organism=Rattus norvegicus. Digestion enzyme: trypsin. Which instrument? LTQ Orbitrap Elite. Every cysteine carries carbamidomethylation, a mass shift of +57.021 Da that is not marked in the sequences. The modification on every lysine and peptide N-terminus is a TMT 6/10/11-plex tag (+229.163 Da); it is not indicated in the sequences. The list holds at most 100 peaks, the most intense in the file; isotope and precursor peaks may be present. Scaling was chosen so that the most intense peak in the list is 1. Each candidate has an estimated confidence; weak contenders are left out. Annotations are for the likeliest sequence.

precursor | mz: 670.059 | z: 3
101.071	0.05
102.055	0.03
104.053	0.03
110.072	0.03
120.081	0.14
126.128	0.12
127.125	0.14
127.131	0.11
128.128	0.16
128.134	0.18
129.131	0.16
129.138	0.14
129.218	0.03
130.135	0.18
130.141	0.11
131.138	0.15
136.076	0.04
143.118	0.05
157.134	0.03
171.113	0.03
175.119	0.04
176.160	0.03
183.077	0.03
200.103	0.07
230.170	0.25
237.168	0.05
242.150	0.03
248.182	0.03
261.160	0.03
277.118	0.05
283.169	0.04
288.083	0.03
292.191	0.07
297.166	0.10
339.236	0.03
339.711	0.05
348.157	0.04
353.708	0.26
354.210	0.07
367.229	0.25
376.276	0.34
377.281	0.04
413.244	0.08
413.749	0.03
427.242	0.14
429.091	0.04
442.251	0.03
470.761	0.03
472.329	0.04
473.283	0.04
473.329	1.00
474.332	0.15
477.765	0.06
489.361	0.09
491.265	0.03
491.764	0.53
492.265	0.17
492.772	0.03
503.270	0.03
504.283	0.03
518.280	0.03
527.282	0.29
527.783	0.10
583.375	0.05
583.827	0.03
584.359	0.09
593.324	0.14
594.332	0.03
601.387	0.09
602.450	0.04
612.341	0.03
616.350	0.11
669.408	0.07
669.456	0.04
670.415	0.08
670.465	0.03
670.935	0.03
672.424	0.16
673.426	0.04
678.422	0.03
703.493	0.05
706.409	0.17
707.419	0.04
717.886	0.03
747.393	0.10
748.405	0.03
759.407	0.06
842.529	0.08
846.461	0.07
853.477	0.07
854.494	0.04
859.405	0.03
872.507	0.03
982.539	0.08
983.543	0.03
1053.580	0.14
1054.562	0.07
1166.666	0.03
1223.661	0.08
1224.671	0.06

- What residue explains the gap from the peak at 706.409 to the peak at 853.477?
  Observed 147.068, residue mass 147.068, matched to phenylalanine (F).

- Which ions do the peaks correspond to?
  * 376.276 = y1
* 473.329 = y2
* 237.168 = y2++
* 601.387 = y3
* 672.424 = y4
* 842.529 = y6
* 367.229 = b1
* 593.324 = b3
* 297.166 = b3++
* 706.409 = b4
* 353.708 = b4++
* 853.477 = b5
* 427.242 = b5++
* 491.764 = b6++
* 527.282 = b7++
* 583.827 = b8++
* 1223.661 = b9
* 612.341 = b9++
* 583.375 = y3-H2O
* 584.359 = y3-NH3
* 518.280 = b7-H2O++
* 339.236 = a1
* 143.118 = internal LG-CO
* 171.113 = internal LG
* 200.103 = internal AQ
* 242.150 = internal ALG
* 261.160 = internal LF
* 277.118 = internal FE
* 348.157 = internal FEA
* 101.071 = immonium Q
* 102.055 = immonium E
* 110.072 = immonium H
* 120.081 = immonium F
* 230.170 = whole tag
* 126.128 = reporter ion
* 127.125 = reporter ion
* 127.131 = reporter ion
* 128.128 = reporter ion
* 128.134 = reporter ion
* 129.131 = reporter ion
* 129.138 = reporter ion
* 130.135 = reporter ion
* 130.141 = reporter ion
* 131.138 = reporter ion
* 354.210 = b4++ 13C
* 377.281 = y1 13C
* 474.332 = y2 13C
* 492.265 = b6++ 13C
* 527.783 = b7++ 13C
* 594.332 = b3 13C
* 673.426 = y4 13C
* 1224.671 = b9 13C

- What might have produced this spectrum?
  HPELFEALGIAQPK
ID confidence: 99%

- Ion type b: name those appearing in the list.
  b1, b3, b4, b5, b6, b7, b8 and b9.

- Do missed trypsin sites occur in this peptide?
  None were missed.